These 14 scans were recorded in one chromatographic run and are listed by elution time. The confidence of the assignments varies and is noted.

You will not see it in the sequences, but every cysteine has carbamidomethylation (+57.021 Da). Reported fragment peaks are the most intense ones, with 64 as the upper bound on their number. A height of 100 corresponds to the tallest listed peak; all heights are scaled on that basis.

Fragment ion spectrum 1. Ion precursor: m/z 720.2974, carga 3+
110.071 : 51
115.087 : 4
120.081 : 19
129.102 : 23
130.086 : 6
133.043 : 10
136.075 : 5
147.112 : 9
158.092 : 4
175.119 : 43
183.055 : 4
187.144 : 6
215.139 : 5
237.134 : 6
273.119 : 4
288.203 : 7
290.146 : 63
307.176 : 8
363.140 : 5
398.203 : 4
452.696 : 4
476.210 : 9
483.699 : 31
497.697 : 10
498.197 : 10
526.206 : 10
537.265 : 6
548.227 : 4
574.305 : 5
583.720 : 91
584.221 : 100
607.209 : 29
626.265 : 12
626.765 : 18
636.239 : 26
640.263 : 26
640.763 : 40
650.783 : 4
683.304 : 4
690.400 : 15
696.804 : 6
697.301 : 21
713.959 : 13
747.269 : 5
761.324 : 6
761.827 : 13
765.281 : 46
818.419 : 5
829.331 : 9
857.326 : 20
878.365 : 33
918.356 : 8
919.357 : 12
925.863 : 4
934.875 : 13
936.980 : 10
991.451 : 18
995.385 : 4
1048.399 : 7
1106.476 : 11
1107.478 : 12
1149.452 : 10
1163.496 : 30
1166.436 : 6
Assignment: no reliable match

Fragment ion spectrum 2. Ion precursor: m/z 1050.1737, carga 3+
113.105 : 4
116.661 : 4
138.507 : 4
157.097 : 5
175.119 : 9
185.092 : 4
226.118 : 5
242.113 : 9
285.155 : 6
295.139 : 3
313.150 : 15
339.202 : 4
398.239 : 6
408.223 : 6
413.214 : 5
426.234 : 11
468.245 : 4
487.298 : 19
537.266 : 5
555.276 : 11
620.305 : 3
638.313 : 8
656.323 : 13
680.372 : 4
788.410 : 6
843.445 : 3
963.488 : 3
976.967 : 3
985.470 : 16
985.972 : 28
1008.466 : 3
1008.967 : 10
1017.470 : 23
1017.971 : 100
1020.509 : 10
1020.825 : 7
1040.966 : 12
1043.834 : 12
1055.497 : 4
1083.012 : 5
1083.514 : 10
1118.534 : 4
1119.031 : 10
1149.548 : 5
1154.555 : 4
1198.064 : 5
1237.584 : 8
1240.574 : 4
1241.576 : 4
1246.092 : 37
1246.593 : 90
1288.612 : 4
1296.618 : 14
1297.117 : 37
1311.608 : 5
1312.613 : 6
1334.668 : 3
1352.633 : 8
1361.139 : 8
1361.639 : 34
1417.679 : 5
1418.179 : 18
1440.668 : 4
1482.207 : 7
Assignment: SPGALETPSAAGSQGNTASQGKEGPYSEPSKR as its M+2 isotope
Chance of being right: 90%
Other candidates: -
Marked peaks: y1 (175.119), y4 (487.298), y8 (963.488), y9 (1020.509), y10 (1149.548), y12 (1334.668), y21²⁺ (1083.012), y22²⁺ (1118.534), y25²⁺ (1246.092), y26²⁺ (1296.618), y27²⁺ (1361.139), y28²⁺ (1417.679), b2 (185.092), b3 (242.113), b4 (313.150), b5 (426.234), b6 (555.276), b7 (656.323), b15 (1311.608), y27-NH3²⁺ (1352.633), b4-H2O (295.139), b5-H2O (408.223), b6-H2O (537.266), b7-H2O (638.313), b24-H2O²⁺ (1083.514), a2 (157.097), a4 (285.155), a5 (398.239), prec-NH3³⁺ (1043.834), int. PGA (226.118), int. PGAL (339.202), int. PGALE (468.245), y22²⁺ M+1 (1119.031), y25²⁺ M+1 (1246.593), y26²⁺ M+1 (1297.117), b15 M+1 (1312.613), y27²⁺ M+1 (1361.639), y28²⁺ M+1 (1418.179)

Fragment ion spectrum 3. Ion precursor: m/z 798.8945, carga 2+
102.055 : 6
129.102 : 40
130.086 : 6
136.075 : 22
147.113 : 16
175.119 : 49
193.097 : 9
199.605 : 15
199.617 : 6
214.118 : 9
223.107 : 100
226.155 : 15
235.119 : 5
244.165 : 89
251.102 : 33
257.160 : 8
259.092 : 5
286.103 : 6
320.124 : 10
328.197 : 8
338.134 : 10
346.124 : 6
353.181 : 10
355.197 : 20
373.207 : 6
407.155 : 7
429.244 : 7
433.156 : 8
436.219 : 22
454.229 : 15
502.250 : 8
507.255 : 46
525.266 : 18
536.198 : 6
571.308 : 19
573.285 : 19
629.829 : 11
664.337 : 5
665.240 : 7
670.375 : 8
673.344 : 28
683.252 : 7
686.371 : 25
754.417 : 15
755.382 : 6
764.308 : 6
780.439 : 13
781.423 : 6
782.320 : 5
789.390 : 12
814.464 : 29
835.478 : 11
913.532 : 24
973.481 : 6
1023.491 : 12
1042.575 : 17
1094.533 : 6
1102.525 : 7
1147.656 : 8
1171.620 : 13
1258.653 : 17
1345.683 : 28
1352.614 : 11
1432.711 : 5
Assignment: SYSSEEVKLAEEPK as its M+1 isotope
Chance of being right: 99%
Other candidates: -
Marked peaks: y1 (147.113), y2 (244.165), y3 (373.207), y4 (502.250), y5 (573.285), y6 (686.371), y7 (814.464), y8 (913.532), y9 (1042.575), y10 (1171.620), y11 (1258.653), y11²⁺ (629.829), y12 (1345.683), y12²⁺ (673.344), b2 (251.102), b3 (338.134), b6 (683.252), b7 (782.320), b9 (1023.491), b10 (1094.533), b12 (1352.614), y1-H2O (129.102), y1-NH3 (130.086), y2-H2O (226.155), y3-H2O (355.197), y12-H2O²⁺ (664.337), b3-H2O (320.124), b4-H2O (407.155), b5-H2O (536.198), b6-H2O (665.240), b7-H2O (764.308), a2 (223.107), prec-H2O²⁺ (789.390), int. EE (259.092), int. SEE (346.124), int. SSEE (433.156), immonium E (102.055), immonium Y (136.075)

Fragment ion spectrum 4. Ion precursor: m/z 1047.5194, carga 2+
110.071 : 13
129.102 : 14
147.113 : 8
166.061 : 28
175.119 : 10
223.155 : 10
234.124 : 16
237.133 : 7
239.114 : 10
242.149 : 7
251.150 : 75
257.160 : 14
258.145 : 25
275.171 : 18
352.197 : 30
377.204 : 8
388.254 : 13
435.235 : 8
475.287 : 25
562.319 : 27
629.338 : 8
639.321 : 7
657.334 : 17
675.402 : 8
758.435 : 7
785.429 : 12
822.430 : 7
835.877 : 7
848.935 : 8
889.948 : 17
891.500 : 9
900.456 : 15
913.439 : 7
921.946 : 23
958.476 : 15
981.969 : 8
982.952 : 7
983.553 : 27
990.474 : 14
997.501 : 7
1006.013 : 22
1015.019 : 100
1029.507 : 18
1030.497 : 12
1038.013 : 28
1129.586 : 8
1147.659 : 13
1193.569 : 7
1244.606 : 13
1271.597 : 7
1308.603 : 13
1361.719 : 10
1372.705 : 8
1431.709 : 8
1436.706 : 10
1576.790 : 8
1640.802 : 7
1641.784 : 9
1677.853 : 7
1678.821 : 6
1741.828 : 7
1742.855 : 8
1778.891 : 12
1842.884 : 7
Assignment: IHTTGFKDQNEM(ox)LSSLQK as its M+1 isotope
Chance of being right: 99%
Other candidates: -
Marked peaks: y1 (147.113), y2 (275.171), y3 (388.254), y4 (475.287), y5 (562.319), y6 (675.402), y7 (822.430), y11 (1308.603), y12 (1436.706), y14 (1640.802), y15 (1741.828), y16 (1842.884), y16²⁺ (921.946), y17²⁺ (990.474), b2 (251.150), b3 (352.197), b6 (657.334), b7 (785.429), b8 (900.456), b11 (1271.597), y1-H2O (129.102), y2-H2O (257.160), y2-NH3 (258.145), y7-CH4SO (758.435), y10-CH4SO (1129.586), y11-CH4SO (1244.606), y12-CH4SO (1372.705), y14-CH4SO (1576.790), y16-CH4SO (1778.891), y16-CH4SO²⁺ (889.948), y16-NH3²⁺ (913.439), y17-CH4SO²⁺ (958.476), y17-NH3²⁺ (981.969), b4-H2O (435.235), b6-H2O (639.321), b15-CH4SO (1641.784), a2 (223.155), a6 (629.338), prec-CH4SO²⁺ (1015.019), prec-H2O²⁺ (1038.013), int. HT (239.114), int. LQ (242.149), immonium H (110.071)

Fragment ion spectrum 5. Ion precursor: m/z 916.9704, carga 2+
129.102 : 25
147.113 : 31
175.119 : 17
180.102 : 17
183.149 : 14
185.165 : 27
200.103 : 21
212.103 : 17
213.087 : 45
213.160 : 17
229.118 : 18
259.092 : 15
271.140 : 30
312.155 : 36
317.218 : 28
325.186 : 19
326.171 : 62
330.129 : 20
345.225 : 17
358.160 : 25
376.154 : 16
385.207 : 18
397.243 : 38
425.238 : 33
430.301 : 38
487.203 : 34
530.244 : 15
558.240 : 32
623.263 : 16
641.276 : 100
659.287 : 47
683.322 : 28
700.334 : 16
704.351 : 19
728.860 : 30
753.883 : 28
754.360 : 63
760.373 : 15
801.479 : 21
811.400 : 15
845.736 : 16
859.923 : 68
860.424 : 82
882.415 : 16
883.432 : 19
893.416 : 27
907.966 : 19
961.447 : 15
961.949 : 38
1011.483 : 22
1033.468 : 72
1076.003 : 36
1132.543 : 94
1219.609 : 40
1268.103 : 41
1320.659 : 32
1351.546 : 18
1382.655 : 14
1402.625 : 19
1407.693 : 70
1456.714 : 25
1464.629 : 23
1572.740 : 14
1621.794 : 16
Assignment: LPDVSTSSEDKQDLGIK as its M+1 isotope
Chance of being right: 99%
Other candidates: -
Marked peaks: y1 (147.113), y3 (317.218), y4 (430.301), y7 (801.479), y11 (1219.609), y12 (1320.659), y13 (1407.693), y13²⁺ (704.351), y14²⁺ (753.883), y15 (1621.794), y15²⁺ (811.400), y16²⁺ (859.923), b3 (326.171), b4 (425.238), b13 (1402.625), b15 (1572.740), y1-H2O (129.102), a2 (183.149), a4 (397.243), int. PDV (312.155), y16²⁺ M+1 (860.424)

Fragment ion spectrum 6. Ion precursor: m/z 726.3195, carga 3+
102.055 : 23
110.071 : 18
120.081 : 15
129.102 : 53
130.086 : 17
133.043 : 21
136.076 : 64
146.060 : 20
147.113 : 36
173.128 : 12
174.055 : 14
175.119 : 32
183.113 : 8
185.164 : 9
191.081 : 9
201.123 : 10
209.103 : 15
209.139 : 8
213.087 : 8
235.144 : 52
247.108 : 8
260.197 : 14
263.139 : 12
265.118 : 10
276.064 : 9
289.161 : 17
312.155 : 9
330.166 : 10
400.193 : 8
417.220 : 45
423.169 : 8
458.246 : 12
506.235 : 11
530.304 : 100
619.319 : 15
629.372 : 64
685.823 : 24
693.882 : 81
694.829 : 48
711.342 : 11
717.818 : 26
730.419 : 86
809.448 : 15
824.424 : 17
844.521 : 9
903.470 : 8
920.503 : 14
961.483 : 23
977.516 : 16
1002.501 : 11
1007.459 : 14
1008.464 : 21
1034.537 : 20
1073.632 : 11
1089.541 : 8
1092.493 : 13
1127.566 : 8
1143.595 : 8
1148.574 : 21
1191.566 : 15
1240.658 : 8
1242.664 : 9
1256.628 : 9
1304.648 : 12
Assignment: VYCDM(ox)NTENGGW(kyn)TVIQNR
Chance of being right: 90%
Other candidates: -
Marked peaks: y1 (175.119), y2 (289.161), y3 (417.220), y4 (530.304), y5 (629.372), y6 (730.419), y8 (977.516), y9 (1034.537), y10 (1148.574), b2 (263.139), b3 (423.169), y3-NH3 (400.193), y7-NH3 (903.470), a2 (235.144), int. TV-CO (173.128), int. TV-H2O (183.113), int. TV (201.123), int. CD (276.064), immonium E (102.055), immonium C(cam) (133.043), immonium Y (136.076)

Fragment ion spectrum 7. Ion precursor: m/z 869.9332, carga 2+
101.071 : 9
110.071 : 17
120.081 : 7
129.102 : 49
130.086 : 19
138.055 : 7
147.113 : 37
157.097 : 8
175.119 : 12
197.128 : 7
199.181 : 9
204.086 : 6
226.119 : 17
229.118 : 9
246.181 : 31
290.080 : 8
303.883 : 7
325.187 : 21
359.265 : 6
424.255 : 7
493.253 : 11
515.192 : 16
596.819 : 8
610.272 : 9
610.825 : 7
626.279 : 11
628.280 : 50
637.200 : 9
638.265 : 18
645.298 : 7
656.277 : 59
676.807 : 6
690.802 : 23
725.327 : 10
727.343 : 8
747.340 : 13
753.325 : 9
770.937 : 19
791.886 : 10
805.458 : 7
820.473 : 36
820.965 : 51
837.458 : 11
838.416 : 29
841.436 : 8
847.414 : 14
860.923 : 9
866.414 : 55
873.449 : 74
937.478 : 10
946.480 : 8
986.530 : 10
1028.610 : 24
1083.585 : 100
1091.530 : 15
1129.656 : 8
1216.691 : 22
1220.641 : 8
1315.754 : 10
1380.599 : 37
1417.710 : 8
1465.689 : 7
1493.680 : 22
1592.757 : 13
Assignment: GVGW(diox)SHPLPQCEIVK
Chance of being right: 85%
Other candidates: something unlisted (15%)
Marked peaks: y1 (147.113), y2 (246.181), y3 (359.265), y7 (873.449), y8 (986.530), y9 (1083.585), y10 (1220.641), y10²⁺ (610.825), y13²⁺ (791.886), b2 (157.097), b6 (656.277), b7 (753.325), b8 (866.414), b10 (1091.530), b11²⁺ (626.279), b12 (1380.599), b12²⁺ (690.802), b13 (1493.680), b13²⁺ (747.340), b14 (1592.757), y1-NH3 (130.086), b6-H2O (638.265), a2 (129.102), a6 (628.280), a8 (838.416), a13 (1465.689), prec-H2O²⁺ (860.923), int. PQ (226.119), int. CE (290.080), int. PQCE (515.192), int. PLPQCE (725.327), int. PQCEIV (727.343), immonium Q (101.071), immonium H (110.071)

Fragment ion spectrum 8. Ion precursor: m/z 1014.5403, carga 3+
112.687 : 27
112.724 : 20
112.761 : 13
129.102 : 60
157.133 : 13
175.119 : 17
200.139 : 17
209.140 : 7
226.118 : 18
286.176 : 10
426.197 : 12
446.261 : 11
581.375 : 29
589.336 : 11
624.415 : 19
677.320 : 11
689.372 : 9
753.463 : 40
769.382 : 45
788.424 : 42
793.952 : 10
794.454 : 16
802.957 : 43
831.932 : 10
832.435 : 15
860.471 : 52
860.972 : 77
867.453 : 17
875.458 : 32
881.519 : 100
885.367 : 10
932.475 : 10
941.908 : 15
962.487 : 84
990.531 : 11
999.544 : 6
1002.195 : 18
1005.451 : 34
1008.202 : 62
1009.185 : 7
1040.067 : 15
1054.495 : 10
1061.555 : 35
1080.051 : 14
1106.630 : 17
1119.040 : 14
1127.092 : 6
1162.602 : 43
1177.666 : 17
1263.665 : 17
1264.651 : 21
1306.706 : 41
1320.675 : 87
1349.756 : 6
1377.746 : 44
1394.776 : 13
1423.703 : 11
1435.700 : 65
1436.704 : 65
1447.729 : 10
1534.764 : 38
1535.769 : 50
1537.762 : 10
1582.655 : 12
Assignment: LRQLLEQPQAEAKVN(deam)GTTVSSPSTSLQR as its M+2 isotope
Chance of being right: 90%
Other candidates: -
Marked peaks: y1 (175.119), y7 (788.424), y8 (875.458), y9 (962.487), y10 (1061.555), y11 (1162.602), y13 (1320.675), y14 (1435.700), y15 (1534.764), y16²⁺ (831.932), y17²⁺ (867.453), y21²⁺ (1080.051), b5 (624.415), b6 (753.463), b7 (881.519), b9 (1106.630), b10 (1177.666), b10²⁺ (589.336), b11 (1306.706), b12 (1377.746), b12²⁺ (689.372), b14²⁺ (802.957), b15²⁺ (860.471), b14-H2O²⁺ (793.952), a12 (1349.756), prec-NH3³⁺ (1008.202), int. AK (200.139), int. QP (226.118), int. PQAE (426.197), b14-H2O²⁺ M+1 (794.454), y16²⁺ M+1 (832.435), b15²⁺ M+1 (860.972), y14 M+1 (1436.704), y15 M+1 (1535.769)

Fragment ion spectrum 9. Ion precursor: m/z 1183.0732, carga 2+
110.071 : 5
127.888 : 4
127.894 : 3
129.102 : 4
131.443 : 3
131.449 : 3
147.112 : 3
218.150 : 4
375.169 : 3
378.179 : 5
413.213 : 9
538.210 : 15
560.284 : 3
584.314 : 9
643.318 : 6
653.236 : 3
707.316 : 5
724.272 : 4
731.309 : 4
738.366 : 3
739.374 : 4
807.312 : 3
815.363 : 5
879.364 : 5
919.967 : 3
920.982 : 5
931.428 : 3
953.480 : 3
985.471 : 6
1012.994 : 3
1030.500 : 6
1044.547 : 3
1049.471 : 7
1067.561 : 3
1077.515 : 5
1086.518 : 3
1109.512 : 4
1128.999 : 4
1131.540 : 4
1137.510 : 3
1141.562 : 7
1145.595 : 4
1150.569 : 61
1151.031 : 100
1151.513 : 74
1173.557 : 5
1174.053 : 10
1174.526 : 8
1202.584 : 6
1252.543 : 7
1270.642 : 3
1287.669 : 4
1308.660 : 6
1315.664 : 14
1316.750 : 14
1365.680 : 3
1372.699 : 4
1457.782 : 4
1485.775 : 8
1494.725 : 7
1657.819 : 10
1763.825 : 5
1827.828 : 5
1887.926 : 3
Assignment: ALCDRDVTVTAIGIGDM(ox)FHEK as its M+1 isotope
Chance of being right: 99%
Other candidates: -
Marked peaks: y1 (147.112), y3 (413.213), y4 (560.284), y5 (707.316), y7 (879.364), y9 (1049.471), b6 (731.309), b8 (931.428), b9 (1030.500), b10 (1131.540), b11 (1202.584), b12 (1315.664), b13 (1372.699), b14 (1485.775), b16 (1657.819), b20²⁺ (1109.512), y1-H2O (129.102), y5-CH4SO (643.318), y7-CH4SO (815.363), y9-CH4SO (985.471), y12-CH4SO (1270.642), y17-NH3 (1887.926), a12 (1287.669), a14 (1457.782), prec-CH4SO²⁺ (1150.569), prec-H2O²⁺ (1173.557), prec-NH3²⁺ (1174.053), immonium H (110.071)

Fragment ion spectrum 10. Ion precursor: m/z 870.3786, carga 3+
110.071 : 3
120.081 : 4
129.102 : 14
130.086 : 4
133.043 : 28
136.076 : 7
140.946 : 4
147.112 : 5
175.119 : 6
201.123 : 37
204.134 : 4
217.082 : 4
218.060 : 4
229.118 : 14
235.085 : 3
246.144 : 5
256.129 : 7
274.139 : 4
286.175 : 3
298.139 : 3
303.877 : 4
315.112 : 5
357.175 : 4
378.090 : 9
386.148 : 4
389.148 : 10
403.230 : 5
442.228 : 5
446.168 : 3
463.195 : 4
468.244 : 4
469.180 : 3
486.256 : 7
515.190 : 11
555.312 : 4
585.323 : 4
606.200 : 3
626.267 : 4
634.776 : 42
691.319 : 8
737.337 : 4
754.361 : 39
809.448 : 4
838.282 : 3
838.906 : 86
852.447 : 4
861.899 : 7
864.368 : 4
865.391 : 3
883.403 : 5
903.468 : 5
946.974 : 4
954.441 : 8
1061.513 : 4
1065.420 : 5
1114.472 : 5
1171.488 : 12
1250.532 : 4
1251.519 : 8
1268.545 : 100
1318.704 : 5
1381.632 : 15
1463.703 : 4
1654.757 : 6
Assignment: DLCGCYSVSSVLPGCAEPW(ox)NHGK
Chance of being right: 60%
Other candidates: DLCGCYSVSSVLPGCAEP(ox)WNHGK (10%); something unlisted (30%)
Marked peaks for the first candidate: y1 (147.112), y2 (204.134), y6 (754.361), y7 (883.403), y8 (954.441), y9 (1114.472), y10 (1171.488), y11 (1268.545), y11²⁺ (634.776), y12 (1381.632), y12²⁺ (691.319), y15 (1654.757), b2 (229.118), b3 (389.148), b4 (446.168), b5 (606.200), y1-H2O (129.102), y1-NH3 (130.086), y6-NH3 (737.337), y7-H2O (865.391), y11-H2O (1250.532), y11-NH3 (1251.519), y11-NH3²⁺ (626.267), b7-H2O (838.282), a2 (201.123), prec-H2O³⁺ (864.368), int. CG (218.060), int. SVS-H2O (256.129), int. SVS (274.139), int. AEP (298.139), int. PGC (315.112), int. CGC (378.090), int. PGCA (386.148), int. PGCAE (515.190), immonium H (110.071), immonium C(cam) (133.043), immonium Y (136.076)

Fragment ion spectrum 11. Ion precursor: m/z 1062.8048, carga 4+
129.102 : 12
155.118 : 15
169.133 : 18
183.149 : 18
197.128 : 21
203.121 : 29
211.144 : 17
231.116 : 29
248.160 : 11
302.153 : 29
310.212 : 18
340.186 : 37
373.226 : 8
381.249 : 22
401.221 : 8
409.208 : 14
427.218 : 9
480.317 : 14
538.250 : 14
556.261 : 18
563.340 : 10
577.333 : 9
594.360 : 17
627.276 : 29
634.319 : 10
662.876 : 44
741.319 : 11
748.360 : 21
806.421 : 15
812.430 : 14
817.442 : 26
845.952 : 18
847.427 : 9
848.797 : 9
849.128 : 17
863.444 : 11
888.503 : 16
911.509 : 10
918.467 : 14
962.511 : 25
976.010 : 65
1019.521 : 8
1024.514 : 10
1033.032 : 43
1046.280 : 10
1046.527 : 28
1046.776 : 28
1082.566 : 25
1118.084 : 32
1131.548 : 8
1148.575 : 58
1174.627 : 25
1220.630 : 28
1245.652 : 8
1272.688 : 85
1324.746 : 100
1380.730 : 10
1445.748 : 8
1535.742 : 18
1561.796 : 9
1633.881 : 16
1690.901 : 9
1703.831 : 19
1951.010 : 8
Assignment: VMAVNKYGVGEPLESEPVLAVNPYGPPDPPKNPEVTTITK as its M+1 isotope
Chance of being right: 99%
Other candidates: -
Marked peaks: y2 (248.160), y5 (563.340), y8 (888.503), y12 (1324.746), y12²⁺ (662.876), y15 (1633.881), y15²⁺ (817.442), y16 (1690.901), y16²⁺ (845.952), y18 (1951.010), y18²⁺ (976.010), y19²⁺ (1033.032), y20²⁺ (1082.566), y21²⁺ (1118.084), y22²⁺ (1174.627), y24²⁺ (1272.688), y24³⁺ (848.797), y26²⁺ (1380.730), b2 (231.116), b3 (302.153), b4 (401.221), b7 (806.421), b8 (863.444), b9 (962.511), b11 (1148.575), b16 (1703.831), y1-H2O (129.102), y19-NH3²⁺ (1024.514), b11-NH3 (1131.548), a2 (203.121), a4 (373.226), int. PV-CO (169.133), int. PL-CO (183.149), int. PV (197.128), int. PL (211.144), int. PVL (310.212), int. EPL (340.186), int. PVLA (381.249), int. PLES (427.218), int. PVLAV (480.317), int. PLESE (556.261), int. PVLAVN (594.360), int. PYGPPD (627.276), y24³⁺ M+1 (849.128)

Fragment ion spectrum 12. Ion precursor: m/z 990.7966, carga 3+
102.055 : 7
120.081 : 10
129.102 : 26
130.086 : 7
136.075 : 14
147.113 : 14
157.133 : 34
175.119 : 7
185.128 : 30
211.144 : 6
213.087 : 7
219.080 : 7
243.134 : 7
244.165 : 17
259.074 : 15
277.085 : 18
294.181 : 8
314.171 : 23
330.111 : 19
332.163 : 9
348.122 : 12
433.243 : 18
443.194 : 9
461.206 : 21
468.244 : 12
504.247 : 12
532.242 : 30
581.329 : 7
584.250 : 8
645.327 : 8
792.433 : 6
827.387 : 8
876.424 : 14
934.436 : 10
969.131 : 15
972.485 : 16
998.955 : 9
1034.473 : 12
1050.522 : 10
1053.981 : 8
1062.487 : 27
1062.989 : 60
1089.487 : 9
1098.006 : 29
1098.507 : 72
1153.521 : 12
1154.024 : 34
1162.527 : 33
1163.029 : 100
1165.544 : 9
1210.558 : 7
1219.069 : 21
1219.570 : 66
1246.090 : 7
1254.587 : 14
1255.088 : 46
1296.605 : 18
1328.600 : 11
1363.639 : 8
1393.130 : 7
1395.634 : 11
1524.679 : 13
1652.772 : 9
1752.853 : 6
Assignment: ALEM(ox)AIEAGAEDVKETEDEEERNVFK as its M+2 isotope
Chance of being right: 99%
Other candidates: -
Marked peaks: y1 (147.113), y2 (294.181), y6 (792.433), y8 (1050.522), y9 (1165.544), y11 (1395.634), y12 (1524.679), y13 (1652.772), y14²⁺ (876.424), y18²⁺ (1062.487), y19²⁺ (1098.006), y20²⁺ (1162.527), y21²⁺ (1219.069), y22²⁺ (1254.587), b2 (185.128), b3 (314.171), b4 (461.206), b5 (532.242), b6 (645.327), y1-H2O (129.102), y1-NH3 (130.086), y18-NH3²⁺ (1053.981), y19-NH3²⁺ (1089.487), y20-H2O²⁺ (1153.521), y20-NH3²⁺ (1154.024), y21-NH3²⁺ (1210.558), b4-H2O (443.194), b5-CH4SO (468.244), b6-CH4SO (581.329), b8-H2O (827.387), a2 (157.133), a5 (504.247), int. M(ox)A (219.080), int. LE (243.134), int. EM(ox)-H2O (259.074), int. EM(ox) (277.085), int. EM(ox)A-H2O (330.111), int. M(ox)AI (332.163), int. EM(ox)A (348.122), immonium E (102.055), immonium F (120.081), y18²⁺ M+1 (1062.989), y19²⁺ M+1 (1098.507), y20²⁺ M+1 (1163.029), y21²⁺ M+1 (1219.570), y22²⁺ M+1 (1255.088)

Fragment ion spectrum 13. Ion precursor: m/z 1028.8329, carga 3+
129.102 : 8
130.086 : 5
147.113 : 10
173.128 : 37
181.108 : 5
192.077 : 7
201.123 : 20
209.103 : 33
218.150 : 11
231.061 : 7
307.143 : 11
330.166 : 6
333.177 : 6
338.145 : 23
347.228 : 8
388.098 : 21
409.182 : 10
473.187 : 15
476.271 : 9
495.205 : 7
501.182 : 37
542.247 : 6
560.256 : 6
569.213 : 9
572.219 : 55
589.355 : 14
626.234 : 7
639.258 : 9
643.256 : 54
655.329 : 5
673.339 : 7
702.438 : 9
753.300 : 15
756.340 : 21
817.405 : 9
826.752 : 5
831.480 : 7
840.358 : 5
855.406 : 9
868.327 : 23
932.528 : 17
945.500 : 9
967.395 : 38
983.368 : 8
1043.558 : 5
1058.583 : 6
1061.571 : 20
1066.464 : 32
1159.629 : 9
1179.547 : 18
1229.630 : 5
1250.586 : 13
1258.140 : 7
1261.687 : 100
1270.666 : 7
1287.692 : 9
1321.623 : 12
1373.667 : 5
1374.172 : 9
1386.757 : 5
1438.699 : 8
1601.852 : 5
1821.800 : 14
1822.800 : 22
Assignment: AHEACGPMEIDSALNTVQTLKNELQDAK as its M+1 isotope
Chance of being right: 99%
Other candidates: -
Marked peaks: y1 (147.113), y2 (218.150), y3 (333.177), y7 (817.405), y8 (945.500), y9 (1058.583), y10 (1159.629), y11 (1287.692), y12 (1386.757), y14 (1601.852), y22²⁺ (1229.630), y23²⁺ (1258.140), y25²⁺ (1373.667), b2 (209.103), b3 (338.145), b4 (409.182), b5 (569.213), b6 (626.234), b9 (983.368), y1-H2O (129.102), y1-NH3 (130.086), y2-NH3 (201.123), y11-NH3 (1270.666), b16-H2O²⁺ (840.358), a2 (181.108), y25²⁺ M+1 (1374.172)

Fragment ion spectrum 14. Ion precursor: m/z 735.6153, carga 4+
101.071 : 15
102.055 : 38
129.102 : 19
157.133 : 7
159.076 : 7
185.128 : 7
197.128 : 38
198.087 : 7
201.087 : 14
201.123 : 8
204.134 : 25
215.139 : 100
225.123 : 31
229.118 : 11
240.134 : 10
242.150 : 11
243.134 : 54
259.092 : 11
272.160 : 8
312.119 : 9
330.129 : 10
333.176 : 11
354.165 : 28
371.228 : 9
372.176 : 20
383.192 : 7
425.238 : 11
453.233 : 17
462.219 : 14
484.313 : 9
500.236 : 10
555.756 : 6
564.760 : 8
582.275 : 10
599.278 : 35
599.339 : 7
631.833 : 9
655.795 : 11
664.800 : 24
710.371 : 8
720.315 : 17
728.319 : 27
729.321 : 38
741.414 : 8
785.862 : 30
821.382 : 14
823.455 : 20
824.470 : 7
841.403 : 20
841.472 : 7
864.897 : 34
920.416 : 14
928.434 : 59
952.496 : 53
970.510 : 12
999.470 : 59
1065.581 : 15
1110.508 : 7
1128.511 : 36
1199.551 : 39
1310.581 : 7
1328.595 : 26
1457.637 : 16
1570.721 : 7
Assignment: Q(deam)LEVEKLELQSALEEAEASLEHEEGK
Chance of being right: 99%
Other candidates: -
Marked peaks: y2 (204.134), y3 (333.176), y4 (462.219), y5 (599.278), y6 (728.319), y7 (841.403), y8 (928.434), y9 (999.470), y9²⁺ (500.236), y10 (1128.511), y10²⁺ (564.760), y11 (1199.551), y12 (1328.595), y12²⁺ (664.800), y13 (1457.637), y13²⁺ (729.321), y14 (1570.721), y14²⁺ (785.862), y15²⁺ (821.382), y16²⁺ (864.897), b2 (243.134), b3 (372.176), b7 (841.472), b8 (970.510), y1-H2O (129.102), y10-H2O (1110.508), y10-H2O²⁺ (555.756), y12-H2O (1310.581), y12-H2O²⁺ (655.795), y13-H2O²⁺ (720.315), y17-NH3²⁺ (920.416), b2-H2O (225.123), b3-H2O (354.165), b4-H2O (453.233), b5-H2O (582.275), b6-H2O (710.371), b7-H2O (823.455), b8-H2O (952.496), b9-H2O (1065.581), a1 (102.055), a2 (215.139), int. AL-CO (157.133), int. SA (159.076), int. AL (185.128), int. EA (201.087), int. SL (201.123), int. EV (229.118), int. LQ (242.150), int. EE (259.092), int. SAL (272.160), int. EEA-H2O (312.119), int. EEA (330.129), int. EKL (371.228), int. KLEL (484.313), immonium Q (101.071)

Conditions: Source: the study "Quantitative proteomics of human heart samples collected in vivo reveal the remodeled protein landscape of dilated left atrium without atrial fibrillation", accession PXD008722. The analysed material came from Homo sapiens. Conditions of this sample: material: right atrium biopsy; clinical group: mitral valve regurgitation; fraction: 10. Proteins were subjected to digestion with trypsin. Precursors were fragmented using HCD; instrument: Q Exactive.